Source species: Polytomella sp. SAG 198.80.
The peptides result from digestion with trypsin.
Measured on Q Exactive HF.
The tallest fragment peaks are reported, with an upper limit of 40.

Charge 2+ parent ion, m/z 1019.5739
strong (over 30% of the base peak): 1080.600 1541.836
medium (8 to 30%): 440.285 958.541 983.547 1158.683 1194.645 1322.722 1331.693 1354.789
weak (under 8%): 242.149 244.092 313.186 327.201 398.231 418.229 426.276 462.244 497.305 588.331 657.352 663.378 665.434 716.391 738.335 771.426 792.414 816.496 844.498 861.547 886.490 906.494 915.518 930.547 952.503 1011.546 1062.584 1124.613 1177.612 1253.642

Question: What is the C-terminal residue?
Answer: K, that is, lysine.

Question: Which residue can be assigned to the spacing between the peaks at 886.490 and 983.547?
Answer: Subtraction gives 97.057, which matches the residue mass of proline (P) (97.053).

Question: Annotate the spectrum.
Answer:
y4	418.23
y6	588.33
y7	716.39
y9	886.49
y10	983.55
y11	1080.60
y12	1194.65
y13	1331.69
y15	1541.84
y15^2	771.43
b3	242.15
b4	313.19
b5	426.28
b6	497.31
b9	844.50
b10	958.54
y11-18	1062.58
y12-17	1177.61
y13-18^2	657.35
a10	930.55
internal AAAL	327.20
internal PLHN	462.24

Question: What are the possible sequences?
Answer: VAAALAPLHNPPGLQGIEAAK
Posterior probability: 99%
Lower-ranked matches: none found

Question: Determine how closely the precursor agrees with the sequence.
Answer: Compared with the calculated m/z (1019.5758), the error amounts to -1.9 ppm.

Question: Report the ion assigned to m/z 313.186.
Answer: At m/z 313.186: b4, corresponding to the first 4 residues (VAAA), charge 1+.

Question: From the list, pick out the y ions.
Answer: y4, y6, y7, y9, y10, y11, y12, y13 and y15.

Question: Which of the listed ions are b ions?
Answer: b3, b4, b5, b6, b9 and b10.